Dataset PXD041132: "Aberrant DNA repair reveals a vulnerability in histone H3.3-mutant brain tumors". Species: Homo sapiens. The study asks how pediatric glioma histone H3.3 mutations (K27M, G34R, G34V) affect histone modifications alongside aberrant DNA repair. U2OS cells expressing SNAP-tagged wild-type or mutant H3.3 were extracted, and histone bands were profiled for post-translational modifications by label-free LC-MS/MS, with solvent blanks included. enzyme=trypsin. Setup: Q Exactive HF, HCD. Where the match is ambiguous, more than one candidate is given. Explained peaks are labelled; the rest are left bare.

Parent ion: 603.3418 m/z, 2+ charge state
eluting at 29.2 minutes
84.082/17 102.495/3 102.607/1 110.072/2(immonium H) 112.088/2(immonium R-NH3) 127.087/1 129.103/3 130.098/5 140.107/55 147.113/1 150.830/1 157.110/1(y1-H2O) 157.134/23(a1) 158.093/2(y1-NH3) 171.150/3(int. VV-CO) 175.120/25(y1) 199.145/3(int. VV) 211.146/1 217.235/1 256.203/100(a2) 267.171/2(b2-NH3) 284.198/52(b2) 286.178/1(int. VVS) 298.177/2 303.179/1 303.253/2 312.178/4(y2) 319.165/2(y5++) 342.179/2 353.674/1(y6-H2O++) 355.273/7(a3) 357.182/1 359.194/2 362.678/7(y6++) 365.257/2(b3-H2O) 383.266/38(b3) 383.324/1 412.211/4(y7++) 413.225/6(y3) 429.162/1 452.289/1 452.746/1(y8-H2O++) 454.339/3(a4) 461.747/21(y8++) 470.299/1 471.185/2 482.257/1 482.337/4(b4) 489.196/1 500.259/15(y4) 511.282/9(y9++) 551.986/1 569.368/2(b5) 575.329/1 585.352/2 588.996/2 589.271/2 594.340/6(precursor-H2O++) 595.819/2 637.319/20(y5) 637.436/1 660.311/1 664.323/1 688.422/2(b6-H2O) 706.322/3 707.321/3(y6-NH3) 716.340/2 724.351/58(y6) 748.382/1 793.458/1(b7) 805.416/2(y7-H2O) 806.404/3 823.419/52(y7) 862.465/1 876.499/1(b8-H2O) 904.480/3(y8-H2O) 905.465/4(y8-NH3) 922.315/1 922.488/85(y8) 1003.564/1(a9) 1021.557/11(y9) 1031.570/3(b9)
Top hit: K[Propionyl]VVVSHSTHR
Reliability: 0.85
Competing matches: [Propionyl]-KVVVSHSTHR [0.05]
Same sequence; the site is what is uncertain.
Elemental formula: C52H88N18O15 | Precursor mass error: +1.2 ppm | Intensity explained: 82% | Bond coverage: 9 of 9 | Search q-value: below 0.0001 | Protein: Eukaryotic translation initiation factor 3 subunit M (EIF3M, Q7L2H7) | Protein positions: 331-340 | Order not fixed by the main ion series: none